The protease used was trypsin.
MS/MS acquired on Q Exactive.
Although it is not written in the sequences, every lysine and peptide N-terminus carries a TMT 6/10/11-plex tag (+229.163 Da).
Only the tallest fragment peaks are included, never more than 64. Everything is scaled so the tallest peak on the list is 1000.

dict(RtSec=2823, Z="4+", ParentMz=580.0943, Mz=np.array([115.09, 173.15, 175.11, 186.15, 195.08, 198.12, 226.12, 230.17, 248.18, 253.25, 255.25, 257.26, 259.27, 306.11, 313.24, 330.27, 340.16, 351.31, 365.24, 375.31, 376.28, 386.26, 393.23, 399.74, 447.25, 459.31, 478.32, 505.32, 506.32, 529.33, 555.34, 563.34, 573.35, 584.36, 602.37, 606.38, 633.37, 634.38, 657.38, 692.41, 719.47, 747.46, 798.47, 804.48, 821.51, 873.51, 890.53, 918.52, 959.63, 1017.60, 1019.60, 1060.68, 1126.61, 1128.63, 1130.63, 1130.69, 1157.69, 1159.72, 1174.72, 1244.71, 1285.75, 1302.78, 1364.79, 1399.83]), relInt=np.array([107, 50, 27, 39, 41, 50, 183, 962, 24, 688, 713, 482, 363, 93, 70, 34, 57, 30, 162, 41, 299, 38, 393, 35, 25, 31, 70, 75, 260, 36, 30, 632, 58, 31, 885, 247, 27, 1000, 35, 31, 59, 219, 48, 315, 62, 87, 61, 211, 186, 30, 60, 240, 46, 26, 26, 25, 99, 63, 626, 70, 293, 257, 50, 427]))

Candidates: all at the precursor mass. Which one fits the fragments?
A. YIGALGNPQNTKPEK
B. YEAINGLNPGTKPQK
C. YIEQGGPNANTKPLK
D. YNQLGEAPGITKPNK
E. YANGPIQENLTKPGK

Choice A (YIGALGNPQNTKPEK).

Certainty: high, 99%
Interpreted peaks:
ion	m/z
y1	376.28
y2	505.32
y3	602.37
y4	959.63
y5	1060.68
y6	1174.72
y7	1302.78
y8	1399.83
b1	393.23
b2	506.32
b3	563.34
b4	634.38
b5	747.46
b6	804.48
b7	918.52
y3-H2O	584.36
y6-NH3	1157.69
y7-NH3	1285.75
b9-NH3	1126.61
a1	365.24
a2	478.32
a4	606.38
a5	719.47
a7	890.53
internal-PQ-CO	198.12
internal-PQ	226.12
internal-NPQ	340.16
internal-TK	459.31
internal-NTK-H2O	555.34
internal-NTK	573.35
internal-PQNTK	798.47
intact tag	230.17